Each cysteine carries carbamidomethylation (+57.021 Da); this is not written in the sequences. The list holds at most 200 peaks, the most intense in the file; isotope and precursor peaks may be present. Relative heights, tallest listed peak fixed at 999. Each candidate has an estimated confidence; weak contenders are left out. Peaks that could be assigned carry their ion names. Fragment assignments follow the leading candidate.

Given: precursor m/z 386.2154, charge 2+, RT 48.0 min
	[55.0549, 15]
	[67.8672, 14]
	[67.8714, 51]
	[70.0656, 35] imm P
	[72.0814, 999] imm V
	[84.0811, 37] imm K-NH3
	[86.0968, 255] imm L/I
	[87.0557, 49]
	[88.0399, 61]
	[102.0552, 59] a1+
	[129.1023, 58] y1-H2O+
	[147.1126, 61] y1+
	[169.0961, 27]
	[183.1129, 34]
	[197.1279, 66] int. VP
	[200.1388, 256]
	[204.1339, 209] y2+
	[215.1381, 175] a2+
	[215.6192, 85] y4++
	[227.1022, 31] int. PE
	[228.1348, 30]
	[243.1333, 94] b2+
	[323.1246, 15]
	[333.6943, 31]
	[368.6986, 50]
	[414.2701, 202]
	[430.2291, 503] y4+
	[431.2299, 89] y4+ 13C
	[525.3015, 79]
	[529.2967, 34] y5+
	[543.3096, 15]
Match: ELVPEGK
Conf.: probable
Molecular formula: C34H58N8O12
Calculated monoisotopic mass: 770.4174 Da
Error: -1.5 ppm
Matched intensity: 75%
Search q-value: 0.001
Source protein: tRNA-cytidine(32) 2-sulfurtransferase (ttcA, Q88MD2)
Order not fixed by the main ion series: E1-L2, P4-E5

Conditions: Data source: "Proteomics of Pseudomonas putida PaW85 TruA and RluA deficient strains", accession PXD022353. Species sampled: Pseudomonas putida KT2440. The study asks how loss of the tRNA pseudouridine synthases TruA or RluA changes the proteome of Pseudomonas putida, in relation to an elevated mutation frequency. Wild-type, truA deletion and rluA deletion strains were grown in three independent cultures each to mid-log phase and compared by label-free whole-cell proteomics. Experimental condition: strain: PaW85 (KT2440 isogenic); material: whole cells; genotype: truA deletion; medium: M9 glucose + casamino acids; time: mid-log phase. Digestion protease: trypsin. Instrument of acquisition: LTQ Orbitrap XL.